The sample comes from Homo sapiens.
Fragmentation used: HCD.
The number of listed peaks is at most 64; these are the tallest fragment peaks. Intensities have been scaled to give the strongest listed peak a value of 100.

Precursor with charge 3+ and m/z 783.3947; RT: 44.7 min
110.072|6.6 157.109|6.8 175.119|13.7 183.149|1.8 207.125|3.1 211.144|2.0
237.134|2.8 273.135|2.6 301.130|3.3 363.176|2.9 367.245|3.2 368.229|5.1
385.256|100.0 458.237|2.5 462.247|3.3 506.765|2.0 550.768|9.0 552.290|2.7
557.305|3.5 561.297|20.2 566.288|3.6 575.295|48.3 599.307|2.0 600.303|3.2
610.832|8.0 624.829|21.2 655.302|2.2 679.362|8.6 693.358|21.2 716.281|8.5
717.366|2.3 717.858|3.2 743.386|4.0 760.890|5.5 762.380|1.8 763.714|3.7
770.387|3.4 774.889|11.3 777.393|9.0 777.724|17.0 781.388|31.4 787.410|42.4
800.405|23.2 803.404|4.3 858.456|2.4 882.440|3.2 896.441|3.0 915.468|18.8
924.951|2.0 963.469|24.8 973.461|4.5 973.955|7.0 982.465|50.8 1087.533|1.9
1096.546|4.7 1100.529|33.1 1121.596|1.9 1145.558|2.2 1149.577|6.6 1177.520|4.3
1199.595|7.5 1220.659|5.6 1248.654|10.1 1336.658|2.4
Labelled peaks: 110.072 imm. H, 157.109 y1-H2O, 175.119 y1, 183.149 internal PL-CO, 211.144 internal PL, 237.134 b2-NH3, 273.135 internal HY-CO, 301.130 internal HY, 363.176 internal AGPH, 367.245 b3, 368.229 y3-NH3, 385.256 y3, 458.237 b9^2, 506.765 b10^2, 550.768 y9^2, 557.305 y5, 566.288 b11-H2O^2, 575.295 b11^2, 600.303 y10^2, 624.829 b12^2, 693.358 b13^2, 743.386 y6, 770.387 b7-NH3, 774.889 b14^2, 777.393 prec-H2O^3, 777.724 prec-NH3^3, 781.388 y14^2, 787.410 b7, 800.405 y7, 803.404 b15^2, 858.456 b8, 896.441 b16^2, 915.468 b9, 924.951 b17^2, 963.469 y8, 973.461 b18-H2O^2, 973.955 b18-NH3^2, 982.465 b18^2, 1087.533 b20^2, 1096.546 y20^2, 1100.529 y9, 1149.577 b11, 1199.595 y10, 1220.659 a12, 1248.654 b12, 1336.658 y11
Top candidate: RPLAFSDAGPHVHYGWGDPIR
Confidence in the match: very high, 99%
Competing matches: none found
Molecular formula: C108H154N32O28; Calculated monoisotopic mass: 2347.1610 Da; Precursor error: +0.5 ppm; Bonds covered: 15 of 20; From protein: Fibroblast growth factor 19 (FGF19, O95750); Location: 23-43; Residues whose order the peaks leave open: P2-L3, A4-D7, P19-I20